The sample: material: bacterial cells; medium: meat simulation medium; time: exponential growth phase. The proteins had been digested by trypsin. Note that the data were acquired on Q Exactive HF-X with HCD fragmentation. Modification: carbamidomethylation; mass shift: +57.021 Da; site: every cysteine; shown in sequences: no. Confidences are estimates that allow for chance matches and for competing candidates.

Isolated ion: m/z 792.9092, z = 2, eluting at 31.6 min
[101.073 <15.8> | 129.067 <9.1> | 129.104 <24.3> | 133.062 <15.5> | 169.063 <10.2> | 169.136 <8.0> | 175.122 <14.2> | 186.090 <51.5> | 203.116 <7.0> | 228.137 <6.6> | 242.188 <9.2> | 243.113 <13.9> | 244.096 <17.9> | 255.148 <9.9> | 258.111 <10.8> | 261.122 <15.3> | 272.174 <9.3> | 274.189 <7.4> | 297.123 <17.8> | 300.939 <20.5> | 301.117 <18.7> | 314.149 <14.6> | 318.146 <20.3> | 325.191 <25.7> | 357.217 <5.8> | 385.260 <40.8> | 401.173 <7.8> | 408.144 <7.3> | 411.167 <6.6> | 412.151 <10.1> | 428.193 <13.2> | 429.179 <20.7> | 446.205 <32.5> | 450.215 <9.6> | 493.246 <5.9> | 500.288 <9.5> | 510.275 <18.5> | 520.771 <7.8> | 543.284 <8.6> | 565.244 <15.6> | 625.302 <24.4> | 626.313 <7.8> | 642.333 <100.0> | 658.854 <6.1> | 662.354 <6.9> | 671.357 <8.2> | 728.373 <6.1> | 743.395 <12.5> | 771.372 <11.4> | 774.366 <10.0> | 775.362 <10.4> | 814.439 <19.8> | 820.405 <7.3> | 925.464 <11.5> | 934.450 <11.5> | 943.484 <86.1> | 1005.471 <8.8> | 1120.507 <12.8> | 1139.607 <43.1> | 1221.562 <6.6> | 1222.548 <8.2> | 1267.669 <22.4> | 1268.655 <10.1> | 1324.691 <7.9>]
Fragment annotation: y1 +N = 133.062, y2 +Q = 261.122, y3 +G = 318.146, y4 +Q = 446.205, y6 +PV = 642.333, y7 +E = 771.372, b2 +LK = 242.188, b3 +D = 357.217, b5 +GE = 543.284, b7 +VT = 743.395, b8 +A = 814.439, b9 +E = 943.484, b10^2 +P = 520.771, b11 +V = 1139.607, b12 +Q = 1267.669, b13 +G = 1324.691, y2-18 = 243.113, y2-17 = 244.096, y3-17 = 301.117, y4-18 = 428.193, y4-17 = 429.179, y6-17 = 625.302, int(QG) = 186.090, int(VQ) = 228.137, int(QGQ) = 314.149, int(PVQ) = 325.191, int(DGEV) = 401.173, int(PVQGQ) = 510.275, immonium Q = 101.073
Suggested sequence: LKDGEVTAEPVQGQN
Estimated probability: 98%
Runners-up: none found
Molecular formula: C66H109N19O26 | Theoretical neutral mass: 1583.7791 Da | Precursor mass error: +15.6 ppm | Intensity explained: 63% | Cleavages seen: 11 of 14 | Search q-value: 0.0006 | Source protein: Foldase protein PrsA (prsA, A0AAW8RA13) | Position in protein: 204-218 | Observed mass: 1583.804 Da | Cleavage: one end was not made by the enzyme | Order not shown by the fragments: L1-K2, G4-E5, V6-T7